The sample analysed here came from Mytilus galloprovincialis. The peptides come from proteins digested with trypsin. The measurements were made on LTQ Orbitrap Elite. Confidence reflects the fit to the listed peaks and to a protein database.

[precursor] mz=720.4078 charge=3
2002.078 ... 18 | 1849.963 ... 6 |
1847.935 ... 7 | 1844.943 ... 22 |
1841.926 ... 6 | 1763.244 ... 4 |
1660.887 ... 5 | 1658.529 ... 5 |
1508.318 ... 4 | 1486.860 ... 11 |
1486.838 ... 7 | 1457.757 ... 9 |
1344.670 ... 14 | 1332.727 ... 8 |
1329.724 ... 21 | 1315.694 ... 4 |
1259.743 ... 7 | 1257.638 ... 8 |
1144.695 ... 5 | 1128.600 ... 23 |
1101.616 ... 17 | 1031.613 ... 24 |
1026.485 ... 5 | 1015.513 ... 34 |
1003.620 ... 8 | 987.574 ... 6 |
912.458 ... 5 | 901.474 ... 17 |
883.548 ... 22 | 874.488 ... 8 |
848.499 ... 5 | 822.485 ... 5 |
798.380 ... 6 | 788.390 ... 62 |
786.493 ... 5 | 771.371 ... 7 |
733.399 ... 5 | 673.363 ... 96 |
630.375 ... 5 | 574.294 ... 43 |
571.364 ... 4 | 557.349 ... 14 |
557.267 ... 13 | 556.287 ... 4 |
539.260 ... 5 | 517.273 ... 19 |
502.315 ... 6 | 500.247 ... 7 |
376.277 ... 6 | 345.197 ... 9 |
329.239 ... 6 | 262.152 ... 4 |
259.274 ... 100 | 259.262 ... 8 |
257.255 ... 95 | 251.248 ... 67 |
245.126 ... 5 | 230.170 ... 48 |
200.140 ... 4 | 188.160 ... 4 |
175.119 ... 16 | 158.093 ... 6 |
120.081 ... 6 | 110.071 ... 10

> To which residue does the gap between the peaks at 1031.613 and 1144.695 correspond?
The gap amounts to 113.082; the matching residue is leucine or isoleucine (L/I) at residue mass 113.084.

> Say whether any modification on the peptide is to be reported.
Yes. On the peptide: a TMT 6/10/11-plex tag on the N-terminus and a TMT 6/10/11-plex tag on K2.

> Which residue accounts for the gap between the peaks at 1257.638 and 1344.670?
Spacing 87.032 -> serine (S), residue mass 87.032.

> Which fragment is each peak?
673.363  y7
788.390  y8
230.170  tag ion
574.294  y6
1015.513  y10
1031.613  b5
1128.600  y11
517.273  y5
901.474  y9
175.119  y1
1344.670  y13
557.267  y6-NH3
1486.860  b9
345.197  b1
1457.757  y14
1257.638  y12
1003.620  a5
500.247  y5-NH3
158.093  y1-NH3
245.126  y2-NH3
1144.695  b6
262.152  y2
556.287  y6-H2O

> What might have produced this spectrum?
[+229.1629]-DK[+229.1629]LSELNIDVGPSASR
Probability correct: 0.99

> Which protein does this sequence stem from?
Microtubule-associated protein 1 (MGAL_10B001951, A0A8B6FCP0), residues 1495 to 1510.

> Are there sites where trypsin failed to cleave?
1 (after K2).